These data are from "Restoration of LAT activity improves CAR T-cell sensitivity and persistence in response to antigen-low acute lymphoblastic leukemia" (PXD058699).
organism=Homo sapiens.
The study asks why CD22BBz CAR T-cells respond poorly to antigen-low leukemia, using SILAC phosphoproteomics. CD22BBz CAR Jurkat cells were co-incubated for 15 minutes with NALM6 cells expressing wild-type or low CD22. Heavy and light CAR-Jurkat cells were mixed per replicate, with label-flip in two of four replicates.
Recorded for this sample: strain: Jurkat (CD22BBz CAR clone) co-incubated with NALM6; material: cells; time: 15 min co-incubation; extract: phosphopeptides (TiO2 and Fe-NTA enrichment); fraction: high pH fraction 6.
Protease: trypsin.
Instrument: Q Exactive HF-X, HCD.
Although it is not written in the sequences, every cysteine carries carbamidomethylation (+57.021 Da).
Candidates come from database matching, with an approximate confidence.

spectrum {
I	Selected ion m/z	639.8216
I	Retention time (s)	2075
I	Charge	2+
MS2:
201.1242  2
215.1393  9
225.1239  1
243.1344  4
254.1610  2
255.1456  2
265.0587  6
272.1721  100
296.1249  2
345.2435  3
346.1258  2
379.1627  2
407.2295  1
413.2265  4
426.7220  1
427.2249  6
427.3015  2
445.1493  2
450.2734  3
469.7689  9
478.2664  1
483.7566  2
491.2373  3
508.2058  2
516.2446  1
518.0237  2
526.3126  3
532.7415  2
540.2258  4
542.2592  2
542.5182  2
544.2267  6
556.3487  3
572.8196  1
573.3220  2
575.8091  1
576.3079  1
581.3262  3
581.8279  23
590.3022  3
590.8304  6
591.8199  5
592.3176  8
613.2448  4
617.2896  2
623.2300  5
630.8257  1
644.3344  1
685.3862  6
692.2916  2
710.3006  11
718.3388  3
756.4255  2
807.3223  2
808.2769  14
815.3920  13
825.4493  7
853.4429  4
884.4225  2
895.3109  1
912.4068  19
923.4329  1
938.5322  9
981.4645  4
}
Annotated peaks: a2 (215.1393) | b2-H2O (225.1239) | b2 (243.1344) | y7-H3PO4^2 (413.2265) | y3 (427.3015) | y8-H3PO4^2 (469.7689) | y9-H3PO4^2 (526.3126) | y4 (556.3487) | precursor-H3PO4^2 (590.8304) | precursor-H2O^2 (630.8257) | y5 (685.3862) | y6 (756.4255) | y7-H3PO4 (825.4493) | y7 (923.4329) | y8-H3PO4 (938.5322)
Candidate: ELLS[+79.9663]AEENK[+4.0251]R[+6.0201]
Certainty: 0.99
Not ruled out: none
Protein: SAFB-like transcription modulator (SLTM, Q9NWH9); Position in protein: 141-150; Observed mass: 1277.629 Da; Residues whose order the peaks leave open: E1-L2, N8-R10